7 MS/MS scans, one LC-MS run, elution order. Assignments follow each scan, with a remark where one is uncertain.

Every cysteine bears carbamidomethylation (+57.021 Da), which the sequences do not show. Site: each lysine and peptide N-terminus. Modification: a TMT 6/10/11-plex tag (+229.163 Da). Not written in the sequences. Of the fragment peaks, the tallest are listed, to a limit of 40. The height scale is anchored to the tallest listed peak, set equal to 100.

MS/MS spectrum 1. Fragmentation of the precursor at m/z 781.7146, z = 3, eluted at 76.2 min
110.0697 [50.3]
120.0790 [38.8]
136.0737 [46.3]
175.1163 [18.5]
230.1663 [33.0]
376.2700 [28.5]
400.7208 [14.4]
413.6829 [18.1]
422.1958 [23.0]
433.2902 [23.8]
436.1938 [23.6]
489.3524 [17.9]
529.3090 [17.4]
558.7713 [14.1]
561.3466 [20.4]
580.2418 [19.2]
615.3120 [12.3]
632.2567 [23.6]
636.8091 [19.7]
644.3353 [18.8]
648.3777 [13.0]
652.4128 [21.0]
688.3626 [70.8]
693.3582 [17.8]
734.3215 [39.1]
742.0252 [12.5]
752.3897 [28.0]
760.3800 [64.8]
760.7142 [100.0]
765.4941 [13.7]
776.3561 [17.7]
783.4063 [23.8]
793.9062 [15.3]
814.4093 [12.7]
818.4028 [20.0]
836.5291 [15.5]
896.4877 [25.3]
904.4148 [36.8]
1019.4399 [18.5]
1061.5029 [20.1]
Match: GLEDRLYALDQM[Oxidation]IASCSR (high, 90%)
Peak labels: 760.7142 (p-CH4SO+++ iso1) | 688.3626 (b10++) | 760.3800 (p-CH4SO+++) | 136.0737 (imm. Y) | 904.4148 (y8-CH4SO) | 230.1663 (cleaved tag) | 752.3897 (b11++) | 896.4877 (b6-NH3) | 783.4063 (b5-NH3) | 580.2418 (y5) | 644.3353 (b4) | 175.1163 (y1) | 1019.4399 (y9-CH4SO) | 776.3561 (y7-CH4SO) | 529.3090 (b3) | 400.7208 (b5++)

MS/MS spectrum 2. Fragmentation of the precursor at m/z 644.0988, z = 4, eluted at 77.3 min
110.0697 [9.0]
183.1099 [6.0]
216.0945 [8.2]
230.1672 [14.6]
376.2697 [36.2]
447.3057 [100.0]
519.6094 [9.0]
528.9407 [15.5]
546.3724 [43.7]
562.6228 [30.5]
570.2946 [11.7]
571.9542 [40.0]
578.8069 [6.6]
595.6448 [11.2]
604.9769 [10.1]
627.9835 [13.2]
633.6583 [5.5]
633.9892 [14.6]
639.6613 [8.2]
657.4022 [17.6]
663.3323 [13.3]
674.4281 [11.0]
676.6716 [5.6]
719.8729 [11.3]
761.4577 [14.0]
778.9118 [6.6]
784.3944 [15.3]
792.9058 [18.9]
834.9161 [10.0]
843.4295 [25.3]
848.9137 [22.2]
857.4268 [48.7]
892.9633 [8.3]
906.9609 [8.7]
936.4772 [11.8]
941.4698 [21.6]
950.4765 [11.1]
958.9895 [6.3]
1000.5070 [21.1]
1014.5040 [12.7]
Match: RTPSEAERWLEEVSQVAK (very high, 99%)
Peak labels: 447.3057 (y2) | 857.4268 (b12++) | 546.3724 (y3) | 571.9542 (b12+++) | 376.2697 (y1) | 848.9137 (b12-NH3++) | 941.4698 (b14-H2O++) | 1000.5070 (b7) | 792.9058 (b11++) | 657.4022 (y4-NH3) | 528.9407 (b11+++) | 784.3944 (b11-NH3++) | 230.1672 (cleaved tag) | 633.9892 (b14+++) | 761.4577 (y5) | 663.3323 (b9-NH3++) | 1014.5040 (b15++) | 570.2946 (b8-NH3++) | 719.8729 (b10-NH3++) | 950.4765 (b14++) | 674.4281 (y4) | 604.9769 (b13+++) | 906.9609 (b13++) | 216.0945 (int SQ) | 578.8069 (b8++) | 676.6716 (b15+++)

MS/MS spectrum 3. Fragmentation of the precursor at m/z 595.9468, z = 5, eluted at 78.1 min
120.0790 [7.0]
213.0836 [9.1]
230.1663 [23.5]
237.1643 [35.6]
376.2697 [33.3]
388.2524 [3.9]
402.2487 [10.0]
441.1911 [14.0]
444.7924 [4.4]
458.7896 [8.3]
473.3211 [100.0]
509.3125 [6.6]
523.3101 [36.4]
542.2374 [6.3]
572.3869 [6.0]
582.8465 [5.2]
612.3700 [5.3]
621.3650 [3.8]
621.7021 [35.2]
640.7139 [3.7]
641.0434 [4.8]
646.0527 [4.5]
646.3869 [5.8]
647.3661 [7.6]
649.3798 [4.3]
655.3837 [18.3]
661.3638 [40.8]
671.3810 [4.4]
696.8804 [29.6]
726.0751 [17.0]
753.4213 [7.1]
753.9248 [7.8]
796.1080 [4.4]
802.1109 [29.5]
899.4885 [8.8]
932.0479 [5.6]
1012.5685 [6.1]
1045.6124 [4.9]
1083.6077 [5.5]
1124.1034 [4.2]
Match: KSELEFEALKTPDLDVPK (very high, 99%)
Peak labels: 473.3211 (y2) | 661.3638 (b7++) | 523.3101 (b5++) | 237.1643 (y2++) | 621.7021 (b10+++) | 376.2697 (y1) | 696.8804 (b8++) | 802.1109 (b15+++) | 230.1663 (cleaved tag) | 655.3837 (b11+++) | 726.0751 (b13+++) | 441.1911 (int PDLD) | 402.2487 (b3++) | 213.0836 (int PD) | 458.7896 (b4++) | 753.9248 (b9++ iso1) | 753.4213 (b9++) | 120.0790 (imm. F) | 1012.5685 (y7) | 572.3869 (y3) | 932.0479 (b10++) | 1045.6124 (b5) | 671.3810 (int KTPD)

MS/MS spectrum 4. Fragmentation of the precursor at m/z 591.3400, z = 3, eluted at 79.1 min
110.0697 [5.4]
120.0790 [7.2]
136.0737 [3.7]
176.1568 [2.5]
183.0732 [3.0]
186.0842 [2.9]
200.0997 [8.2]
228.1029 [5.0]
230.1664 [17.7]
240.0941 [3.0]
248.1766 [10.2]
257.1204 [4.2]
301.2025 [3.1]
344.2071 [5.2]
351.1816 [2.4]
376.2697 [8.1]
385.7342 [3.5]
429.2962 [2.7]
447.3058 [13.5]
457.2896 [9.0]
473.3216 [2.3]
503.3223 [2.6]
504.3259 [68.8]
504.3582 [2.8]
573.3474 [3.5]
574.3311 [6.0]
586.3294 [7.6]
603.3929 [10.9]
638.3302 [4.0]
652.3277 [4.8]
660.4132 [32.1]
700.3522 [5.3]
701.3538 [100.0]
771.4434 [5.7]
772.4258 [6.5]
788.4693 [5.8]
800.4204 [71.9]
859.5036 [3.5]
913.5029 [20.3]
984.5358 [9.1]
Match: AEVGDQVLVAGQK (moderate, 80%) / other (very low, 20%)
Peak labels: 701.3538 (b5) | 504.3259 (y2) | 230.1664 (cleaved tag) | 376.2697 (y1) | 586.3294 (b4) | 257.1204 (int AGQ) | 301.2025 (b1)

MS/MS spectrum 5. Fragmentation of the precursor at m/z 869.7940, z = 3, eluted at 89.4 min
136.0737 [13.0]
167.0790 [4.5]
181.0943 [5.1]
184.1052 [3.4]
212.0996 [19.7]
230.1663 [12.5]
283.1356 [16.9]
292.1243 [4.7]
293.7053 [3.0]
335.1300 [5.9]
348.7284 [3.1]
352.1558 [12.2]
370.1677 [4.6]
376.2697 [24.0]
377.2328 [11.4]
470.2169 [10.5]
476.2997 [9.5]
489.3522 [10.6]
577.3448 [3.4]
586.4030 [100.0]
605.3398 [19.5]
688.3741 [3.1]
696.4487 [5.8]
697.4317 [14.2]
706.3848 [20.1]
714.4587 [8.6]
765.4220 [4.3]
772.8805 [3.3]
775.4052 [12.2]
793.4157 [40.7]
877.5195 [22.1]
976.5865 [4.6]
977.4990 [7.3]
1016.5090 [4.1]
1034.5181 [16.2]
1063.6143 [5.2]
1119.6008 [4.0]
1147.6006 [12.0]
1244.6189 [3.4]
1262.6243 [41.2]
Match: FVETSPSGLDPNASVYQPLK (very high, 99%)
Peak labels: 586.4030 (y3) | 1262.6243 (b10) | 793.4157 (b5) | 376.2697 (y1) | 877.5195 (y5) | 706.3848 (b4) | 212.0996 (int PN) | 605.3398 (b3) | 283.1356 (int PNA) | 1034.5181 (b8) | 697.4317 (y4-NH3) | 136.0737 (imm. Y) | 230.1663 (cleaved tag) | 775.4052 (b5-H2O) | 1147.6006 (b9) | 377.2328 (b1) | 489.3522 (y2) | 470.2169 (int PSGLD) | 476.2997 (b2) | 714.4587 (y4) | 977.4990 (b7) | 696.4487 (y4-H2O) | 1063.6143 (y7) | 292.1243 (int YQ) | 976.5865 (y6) | 370.1677 (int PNAS) | 765.4220 (a5) | 1016.5090 (b8-H2O) | 1119.6008 (a9) | 577.3448 (a3) | 184.1052 (int PN-CO) | 1244.6189 (b10-H2O) | 688.3741 (b4-H2O) | 293.7053 (y3++)

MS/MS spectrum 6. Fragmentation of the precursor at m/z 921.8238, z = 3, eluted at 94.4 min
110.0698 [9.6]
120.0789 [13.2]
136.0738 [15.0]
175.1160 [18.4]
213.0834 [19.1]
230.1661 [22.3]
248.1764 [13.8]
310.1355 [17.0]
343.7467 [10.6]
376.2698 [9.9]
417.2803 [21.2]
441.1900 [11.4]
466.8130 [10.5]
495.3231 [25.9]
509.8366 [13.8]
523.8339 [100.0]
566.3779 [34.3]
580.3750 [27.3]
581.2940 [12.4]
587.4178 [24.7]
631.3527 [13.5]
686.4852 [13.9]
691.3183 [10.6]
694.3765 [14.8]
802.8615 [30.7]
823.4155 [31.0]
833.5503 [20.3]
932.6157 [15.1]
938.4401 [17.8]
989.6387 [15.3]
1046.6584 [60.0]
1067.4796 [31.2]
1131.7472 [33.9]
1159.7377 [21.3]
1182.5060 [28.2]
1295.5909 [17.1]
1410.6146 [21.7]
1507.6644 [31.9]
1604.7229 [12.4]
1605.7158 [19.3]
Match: KVFVGGLPPDIDEDEITASFR (very high, 99%)
Peak labels: 523.8339 (b6++) | 1046.6584 (b6) | 1131.7472 (a7) | 1507.6644 (y13) | 1067.4796 (y9) | 823.4155 (y7) | 802.8615 (y14++) | 1182.5060 (y10) | 580.3750 (b7++) | 495.3231 (b5++) | 587.4178 (b1) | 230.1661 (cleaved tag) | 1410.6146 (y12) | 1159.7377 (b7) | 417.2803 (b3++) | 833.5503 (b3) | 1605.7158 (y14 iso1) | 213.0834 (int PD) | 175.1160 (y1) | 938.4401 (y8) | 1295.5909 (y11) | 310.1355 (int PPD) | 989.6387 (b5) | 932.6157 (b4) | 694.3765 (y6) | 686.4852 (b2) | 120.0789 (imm. F) | 1604.7229 (y14) | 581.2940 (y5) | 441.1900 (int PDID) | 343.7467 (b2++) | 466.8130 (b4++)

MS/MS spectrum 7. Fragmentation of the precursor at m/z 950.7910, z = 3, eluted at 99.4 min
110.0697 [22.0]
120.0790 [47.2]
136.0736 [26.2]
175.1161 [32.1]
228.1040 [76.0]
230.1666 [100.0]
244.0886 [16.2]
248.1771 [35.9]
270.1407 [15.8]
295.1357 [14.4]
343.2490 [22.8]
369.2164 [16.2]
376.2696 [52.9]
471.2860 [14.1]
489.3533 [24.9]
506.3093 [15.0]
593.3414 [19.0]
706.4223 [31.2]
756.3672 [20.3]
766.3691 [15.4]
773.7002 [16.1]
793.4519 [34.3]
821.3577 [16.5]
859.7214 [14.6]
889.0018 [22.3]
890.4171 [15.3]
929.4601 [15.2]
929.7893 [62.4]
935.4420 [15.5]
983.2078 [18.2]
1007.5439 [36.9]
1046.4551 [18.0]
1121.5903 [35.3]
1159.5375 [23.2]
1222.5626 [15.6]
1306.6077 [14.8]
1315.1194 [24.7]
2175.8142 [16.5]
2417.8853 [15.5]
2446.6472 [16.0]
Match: LYSLSVDNFNEVLEEYPM[Oxidation]MRR (low, 50%) / LYSLSVDNFNEVLEEYPMM[Oxidation]RR (low, 40%)
Same sequence; the site is what is uncertain.
Peak labels for the first candidate: 230.1666 (cleaved tag) | 120.0790 (imm. F) | 1007.5439 (b7) | 1121.5903 (b8) | 793.4519 (b5) | 175.1161 (y1) | 706.4223 (b4) | 136.0736 (imm. Y) | 343.2490 (b1) | 593.3414 (b3) | 929.4601 (p-CH4SO+++) | 506.3093 (b2)

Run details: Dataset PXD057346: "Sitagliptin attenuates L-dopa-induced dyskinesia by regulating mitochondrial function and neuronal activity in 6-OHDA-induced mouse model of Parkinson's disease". The sample originates from Mus musculus. Experimental condition: run type: fraction series; material: striatum; mixed conditions: vehicle + L-dopa and sitagliptin + L-dopa; fraction: fraction 05. The protease here was trypsin. Acquisition: HCD on Orbitrap Exploris 240.